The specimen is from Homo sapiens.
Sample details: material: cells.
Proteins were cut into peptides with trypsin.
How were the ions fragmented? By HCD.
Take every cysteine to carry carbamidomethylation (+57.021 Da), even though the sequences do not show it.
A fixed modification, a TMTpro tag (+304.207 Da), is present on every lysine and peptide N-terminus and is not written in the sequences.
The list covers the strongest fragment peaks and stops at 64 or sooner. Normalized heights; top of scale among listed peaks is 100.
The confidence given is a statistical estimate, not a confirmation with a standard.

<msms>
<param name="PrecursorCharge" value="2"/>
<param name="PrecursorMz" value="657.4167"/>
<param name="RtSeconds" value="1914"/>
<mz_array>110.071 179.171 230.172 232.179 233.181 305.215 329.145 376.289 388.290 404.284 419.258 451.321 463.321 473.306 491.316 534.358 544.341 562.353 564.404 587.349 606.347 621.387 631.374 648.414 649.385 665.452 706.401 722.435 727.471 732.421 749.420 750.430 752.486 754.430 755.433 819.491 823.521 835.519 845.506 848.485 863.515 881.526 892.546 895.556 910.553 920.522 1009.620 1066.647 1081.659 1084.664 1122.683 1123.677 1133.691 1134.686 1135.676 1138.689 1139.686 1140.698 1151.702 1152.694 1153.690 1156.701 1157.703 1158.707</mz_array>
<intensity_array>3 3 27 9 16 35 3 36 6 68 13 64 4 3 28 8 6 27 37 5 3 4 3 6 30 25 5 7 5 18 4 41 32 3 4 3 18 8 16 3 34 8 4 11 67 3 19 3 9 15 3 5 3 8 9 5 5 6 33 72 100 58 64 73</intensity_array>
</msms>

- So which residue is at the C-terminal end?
  K, lysine.

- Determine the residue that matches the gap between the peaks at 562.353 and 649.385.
  The distance between the peaks is 87.032, which fits the residue mass of serine (S), 87.032.

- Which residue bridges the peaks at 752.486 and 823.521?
  It works out to 71.035, which fits alanine (A) (residue mass 71.037).

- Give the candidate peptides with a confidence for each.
  VSASTLK, 99%

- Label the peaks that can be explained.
  404.284,b1
910.553,y6
451.321,y1
750.430,b5
564.404,y2
376.289,a1
305.215,tag ion
863.515,b6
752.486,y4
649.385,b4
491.316,b2
562.353,b3
665.452,y3
823.521,y5
732.421,b5-H2O
845.506,b6-H2O
534.358,a3
835.519,a6
722.435,a5
648.414,prec-H2O²⁺
544.341,b3-H2O
892.546,y6-H2O
621.387,a4
463.321,a2
473.306,b2-H2O
631.374,b4-H2O

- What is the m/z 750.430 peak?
  m/z 750.430 is labelled b5, which refers to the first 5 residues (VSAST), charge 1+.

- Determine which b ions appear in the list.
  b1, b2, b3, b4, b5 and b6.

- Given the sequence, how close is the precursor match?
  Error in ppm: -1.7 (calculated m/z 657.4178).

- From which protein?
  Phosphatidylinositol phosphatase PTPRQ (PTPRQ, Q9UMZ3), residues 872 to 878 (shared; other genes: 1).